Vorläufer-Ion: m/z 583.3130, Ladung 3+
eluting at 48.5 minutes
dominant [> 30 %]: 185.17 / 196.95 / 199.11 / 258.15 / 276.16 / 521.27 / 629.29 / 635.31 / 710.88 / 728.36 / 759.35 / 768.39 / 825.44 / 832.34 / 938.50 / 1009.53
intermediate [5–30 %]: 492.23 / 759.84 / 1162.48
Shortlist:
1. VLDGPEKAPIVHTDEK 99%
Modifications: none; Formula: C77H126N20O26; Bonds covered: 8 of 15; Protein's organism: Mus musculus
Labelled peaks: {"276.16": "y2", "492.23": "y4", "629.29": "y5", "728.36": "y6", "938.50": "y8", "1009.53": "y9", "710.88": "y13^2", "768.39": "y14^2", "258.15": "y2-H2O", "185.17": "a2"}

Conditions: The sample comes from Mus musculus. Proteolytic enzyme: trypsin. How were the spectra acquired? On Orbitrap Exploris 480, using HCD.